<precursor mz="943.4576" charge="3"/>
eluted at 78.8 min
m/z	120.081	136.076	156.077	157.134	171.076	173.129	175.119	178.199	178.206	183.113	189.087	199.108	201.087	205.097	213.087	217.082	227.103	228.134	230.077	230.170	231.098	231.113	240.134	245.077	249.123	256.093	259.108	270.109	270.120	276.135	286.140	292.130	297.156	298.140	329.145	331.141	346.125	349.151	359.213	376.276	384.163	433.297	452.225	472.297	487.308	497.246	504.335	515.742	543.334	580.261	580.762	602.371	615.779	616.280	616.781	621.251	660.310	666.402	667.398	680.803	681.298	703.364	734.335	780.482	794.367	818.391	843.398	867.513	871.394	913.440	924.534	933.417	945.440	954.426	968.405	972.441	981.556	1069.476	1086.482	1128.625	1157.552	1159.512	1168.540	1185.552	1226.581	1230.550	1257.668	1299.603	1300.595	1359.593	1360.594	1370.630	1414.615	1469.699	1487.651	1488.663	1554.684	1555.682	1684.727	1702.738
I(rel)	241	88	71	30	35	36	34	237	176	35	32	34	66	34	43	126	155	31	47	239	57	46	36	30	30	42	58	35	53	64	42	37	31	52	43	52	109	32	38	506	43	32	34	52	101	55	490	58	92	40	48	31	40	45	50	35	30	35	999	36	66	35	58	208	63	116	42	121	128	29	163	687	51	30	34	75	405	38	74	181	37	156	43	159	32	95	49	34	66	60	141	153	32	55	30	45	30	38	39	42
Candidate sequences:
1. (+229.16)-ELAC(+57.02)DDPEAEQVALLAVDYLNNH | 99%
PTMs: a TMT 6/10/11-plex tag on the N-terminus and carbamidomethylation on C4
Chemical formula: C119[13C]4H191N30[15N]O43S
Precursor error: -1.0 ppm
Intensity explained: 22%
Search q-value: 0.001
Observed mass: 2827.351 Da
Stretches of unproven order: P7-E8, V12-L15, A16-D18
Peak annotations: y1 at 156.077, y2 at 270.120, y3 at 384.163, y4 at 497.246, y5 at 660.310, y8 at 945.440, b1 at 359.213, b2 at 472.297, b3 at 543.334, b4 at 703.364, b5 at 818.391, b6 at 933.417, b8 at 1159.512, b9 at 1230.550, b10 at 1359.593, b11 at 1487.651, y22-H2O++ at 1226.581, Imm-Y at 136.076, whole tag at 230.170, b11 M+1 at 1488.663

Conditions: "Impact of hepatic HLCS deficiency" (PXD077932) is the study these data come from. Source species: Mus musculus. Sample conditions: run type: fraction series; material: liver; genotype: Hlcs floxed; time: 24 h fasted; tmt mix: eGFP-injected control and iCre-injected Hlcs liver knockout; fraction: 19. Digestion enzyme: trypsin. Instrument: Orbitrap Fusion Lumos, HCD.